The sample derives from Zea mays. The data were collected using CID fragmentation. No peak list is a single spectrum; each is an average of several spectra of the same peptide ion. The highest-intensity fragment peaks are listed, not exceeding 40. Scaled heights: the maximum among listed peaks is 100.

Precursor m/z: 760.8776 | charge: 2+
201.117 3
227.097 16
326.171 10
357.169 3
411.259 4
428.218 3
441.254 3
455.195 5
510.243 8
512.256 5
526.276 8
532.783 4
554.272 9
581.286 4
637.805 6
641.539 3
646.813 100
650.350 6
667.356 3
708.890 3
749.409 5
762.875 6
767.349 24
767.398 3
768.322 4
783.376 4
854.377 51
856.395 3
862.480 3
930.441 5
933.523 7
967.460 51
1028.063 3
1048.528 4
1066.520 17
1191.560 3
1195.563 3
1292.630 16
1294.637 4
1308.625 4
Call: DIPEVISGEAFSEK [0.99]
PTMs: none
Theoretical neutral mass: 1519.7406 Da
Matched peaks:
201.117 3 a2
227.097 16 int. PE
326.171 10 b3
357.169 3 ?
411.259 4 ?
428.218 3 ?
441.254 3 ?
455.195 5 ?
510.243 8 y4
512.256 5 ?
526.276 8 a5
532.783 4 ?
554.272 9 b5
581.286 4 y5
637.805 6 y12-H2O^2
641.539 3 ?
646.813 100 y12^2
650.350 6 ?
667.356 3 b6
708.890 3 ?
749.409 5 ?
762.875 6 ?
767.349 24 y7
767.398 3 ?
768.322 4 ?
783.376 4 ?
854.377 51 y8
856.395 3 ?
862.480 3 ?
930.441 5 ?
933.523 7 ?
967.460 51 y9
1028.063 3 ?
1048.528 4 y10-H2O
1066.520 17 y10
1191.560 3 ?
1195.563 3 y11
1292.630 16 y12
1294.637 4 ?
1308.625 4 ?